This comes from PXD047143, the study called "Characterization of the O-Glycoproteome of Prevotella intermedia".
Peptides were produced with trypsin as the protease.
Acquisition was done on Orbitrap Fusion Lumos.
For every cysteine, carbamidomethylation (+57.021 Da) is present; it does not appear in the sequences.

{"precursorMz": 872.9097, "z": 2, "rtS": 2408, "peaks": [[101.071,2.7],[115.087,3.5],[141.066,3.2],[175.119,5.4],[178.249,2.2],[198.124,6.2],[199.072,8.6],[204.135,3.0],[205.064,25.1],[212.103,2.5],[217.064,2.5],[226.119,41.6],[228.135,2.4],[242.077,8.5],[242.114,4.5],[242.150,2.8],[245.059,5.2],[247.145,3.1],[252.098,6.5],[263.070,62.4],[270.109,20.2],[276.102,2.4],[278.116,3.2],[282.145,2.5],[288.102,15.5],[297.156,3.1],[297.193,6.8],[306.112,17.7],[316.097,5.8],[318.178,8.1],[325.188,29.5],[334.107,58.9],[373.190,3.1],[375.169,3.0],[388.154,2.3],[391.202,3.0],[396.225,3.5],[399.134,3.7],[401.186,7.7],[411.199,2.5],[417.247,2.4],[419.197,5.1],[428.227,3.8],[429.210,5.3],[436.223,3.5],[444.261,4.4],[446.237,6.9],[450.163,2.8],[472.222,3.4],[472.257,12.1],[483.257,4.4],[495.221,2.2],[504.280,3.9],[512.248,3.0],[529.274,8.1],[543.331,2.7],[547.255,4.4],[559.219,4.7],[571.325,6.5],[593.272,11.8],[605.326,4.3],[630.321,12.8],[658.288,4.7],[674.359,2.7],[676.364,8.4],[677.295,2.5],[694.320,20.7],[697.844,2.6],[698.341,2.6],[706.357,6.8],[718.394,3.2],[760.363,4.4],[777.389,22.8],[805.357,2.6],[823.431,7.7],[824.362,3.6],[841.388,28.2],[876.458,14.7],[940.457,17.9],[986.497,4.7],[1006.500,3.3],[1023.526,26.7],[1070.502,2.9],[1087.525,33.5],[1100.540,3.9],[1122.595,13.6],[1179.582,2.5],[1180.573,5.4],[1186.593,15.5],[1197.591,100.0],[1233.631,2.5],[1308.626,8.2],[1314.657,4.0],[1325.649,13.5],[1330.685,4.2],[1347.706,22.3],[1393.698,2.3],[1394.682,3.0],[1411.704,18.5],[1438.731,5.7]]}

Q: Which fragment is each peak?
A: 204.14 y2 +GK | 318.18 y3 +N | 446.24 y4 +Q | 593.27 y5 +M(+15.99) | 694.32 y6 +T | 841.39 y7 +F | 940.46 y8 +V | 1087.53 y9 +F | 1186.59 y10 +V | 1314.66 y11 +Q | 1411.70 y12 +P | 706.36 y12++ | 263.07 b2 +M(+15.99)D | 334.11 b3 +A | 559.22 b5 +PQ | 658.29 b6 +V | 805.36 b7 +F | 428.23 y4-H2O | 429.21 y4-NH3 | 529.27 y5-CH4SO | 630.32 y6-CH4SO | 677.30 y6-NH3 | 777.39 y7-CH4SO | 824.36 y7-NH3 | 876.46 y8-CH4SO | 1023.53 y9-CH4SO | 1070.50 y9-NH3 | 1122.60 y10-CH4SO | 1347.71 y12-CH4SO | 1393.70 y12-H2O | 1394.68 y12-NH3 | 674.36 y12-CH4SO++ | 697.84 y12-NH3++ | 199.07 b2-CH4SO | 245.06 b2-H2O | 270.11 b3-CH4SO | 316.10 b3-H2O | 495.22 b5-CH4SO | 306.11 a3 | 297.16 internal-APQ | 325.19 internal-PQV | 396.23 internal-APQV | 472.26 internal-PQVF | 571.33 internal-PQVFV | 718.39 internal-PQVFVF | 101.07 Q immonium | 698.34 y12-NH3++ iso1

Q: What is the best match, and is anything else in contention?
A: M(+15.99)DAPQVFVFTM(+15.99)QNGK
Estimated confidence: 99%

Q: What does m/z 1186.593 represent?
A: mz=1186.593; ion=y10; description=the last 10 residues (VFVFTMQNGK), charge 1+

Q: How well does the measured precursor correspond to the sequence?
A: The error is +5.1 ppm relative to the theoretical m/z of 872.9053.